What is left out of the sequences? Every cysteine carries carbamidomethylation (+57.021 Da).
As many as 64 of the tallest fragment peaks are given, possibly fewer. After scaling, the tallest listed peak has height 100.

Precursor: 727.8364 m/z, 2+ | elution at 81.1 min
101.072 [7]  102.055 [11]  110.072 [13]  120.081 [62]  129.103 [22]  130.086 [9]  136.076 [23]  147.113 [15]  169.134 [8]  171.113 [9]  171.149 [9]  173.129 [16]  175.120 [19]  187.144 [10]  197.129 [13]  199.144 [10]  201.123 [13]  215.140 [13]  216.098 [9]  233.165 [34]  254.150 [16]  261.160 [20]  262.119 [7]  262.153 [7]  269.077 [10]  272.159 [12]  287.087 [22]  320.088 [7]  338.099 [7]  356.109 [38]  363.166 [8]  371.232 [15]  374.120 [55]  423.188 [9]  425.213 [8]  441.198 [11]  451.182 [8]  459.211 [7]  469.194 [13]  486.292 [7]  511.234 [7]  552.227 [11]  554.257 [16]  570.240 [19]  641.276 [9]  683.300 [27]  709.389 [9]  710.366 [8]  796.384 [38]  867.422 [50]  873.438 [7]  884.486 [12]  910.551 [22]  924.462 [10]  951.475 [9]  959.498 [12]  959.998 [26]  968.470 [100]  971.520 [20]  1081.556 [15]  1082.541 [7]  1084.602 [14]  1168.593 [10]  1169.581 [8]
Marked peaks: y1 at 175.12, y2 at 262.15, y3 at 425.21, y4 at 554.26, y5 at 683.30, y6 at 796.38, y7 at 867.42, y8 at 968.47, y9 at 1081.56, y10 at 1168.59, b2 at 287.09, b3 at 374.12, b2-H2O at 269.08, b3-H2O at 356.11, b4-H2O at 469.19, b5-H2O at 570.24, b6-H2O at 641.28, int. SI-CO at 173.13, int. IT-CO at 187.14, int. IT-H2O at 197.13, int. SI at 201.12, int. IT at 215.14, imm. E at 102.06, imm. Y at 136.08
Putative peptide: [Acetyl]-EDSITALEEYSR
Probability correct: 85%
Competing matches: none
PTMs: acetylation on the N-terminus | Cleavages seen: 10 of 11 | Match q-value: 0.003 | Neutral mass: 1453.658 Da | Order not fixed by the main ion series: E1-D2

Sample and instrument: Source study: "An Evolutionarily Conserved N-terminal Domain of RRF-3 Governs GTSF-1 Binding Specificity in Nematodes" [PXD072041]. The study's record names Caenorhabditis briggsae and Pristionchus pacificus. Sample details: material: whole animals (gravid adults); genotype: wild type; treatment: IgG control (rabbit IgG); time: adult; extract: immunoprecipitation. The protein sample was treated with trypsin for digestion. Data were collected with HCD fragmentation on Q Exactive Plus.